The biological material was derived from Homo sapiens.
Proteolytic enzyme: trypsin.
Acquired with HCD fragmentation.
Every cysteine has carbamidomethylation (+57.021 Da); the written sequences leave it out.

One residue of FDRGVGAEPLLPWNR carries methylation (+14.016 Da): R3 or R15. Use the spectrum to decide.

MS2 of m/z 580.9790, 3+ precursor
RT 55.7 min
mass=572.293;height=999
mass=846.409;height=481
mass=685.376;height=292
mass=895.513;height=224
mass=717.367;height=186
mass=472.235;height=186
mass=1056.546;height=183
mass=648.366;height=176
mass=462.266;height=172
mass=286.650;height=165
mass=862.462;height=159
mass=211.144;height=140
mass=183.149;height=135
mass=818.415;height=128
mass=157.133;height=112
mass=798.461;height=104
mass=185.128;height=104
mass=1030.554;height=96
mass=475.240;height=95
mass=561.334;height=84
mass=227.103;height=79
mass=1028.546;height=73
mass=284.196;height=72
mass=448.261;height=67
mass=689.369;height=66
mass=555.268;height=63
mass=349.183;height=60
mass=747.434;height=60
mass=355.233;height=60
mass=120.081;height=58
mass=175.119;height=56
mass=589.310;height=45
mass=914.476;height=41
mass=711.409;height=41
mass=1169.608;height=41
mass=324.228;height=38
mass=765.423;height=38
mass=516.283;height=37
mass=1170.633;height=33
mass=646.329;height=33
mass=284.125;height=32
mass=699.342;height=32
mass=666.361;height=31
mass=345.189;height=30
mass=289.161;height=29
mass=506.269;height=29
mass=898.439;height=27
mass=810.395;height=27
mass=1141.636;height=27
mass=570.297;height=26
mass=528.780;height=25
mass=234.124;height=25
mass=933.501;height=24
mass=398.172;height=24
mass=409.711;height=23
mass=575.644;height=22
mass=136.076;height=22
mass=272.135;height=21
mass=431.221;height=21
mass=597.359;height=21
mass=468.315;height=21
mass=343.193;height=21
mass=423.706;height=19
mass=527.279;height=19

The site turns out to be R3: FDR[Methyl]GVGAEPLLPWNR. y4 at 572.293, y5 at 685.376 and b8 at 846.409 can be matched with the modification on R3, but not with it on R15.

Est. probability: 99%
Assignments: 120.081 (imm. F) | 175.119 (y1) | 183.149 (internal-PL-28) | 211.144 (internal-PL) | 227.103 (internal-EP) | 272.135 (y2-17) | 286.650 (y4^2) | 289.161 (y2) | 324.228 (internal-PLL) | 343.193 (y5^2) | 423.706 (b8^2) | 448.261 (y7^2) | 472.235 (b9^2) | 475.240 (y3) | 528.780 (b10^2) | 555.268 (y4-17) | 572.293 (y4) | 589.310 (b5) | 646.329 (b6) | 685.376 (y5) | 689.369 (a7) | 717.367 (b7) | 798.461 (y6) | 818.415 (a8) | 846.409 (b8) | 895.513 (y7) | 1028.546 (a10) | 1056.546 (b10)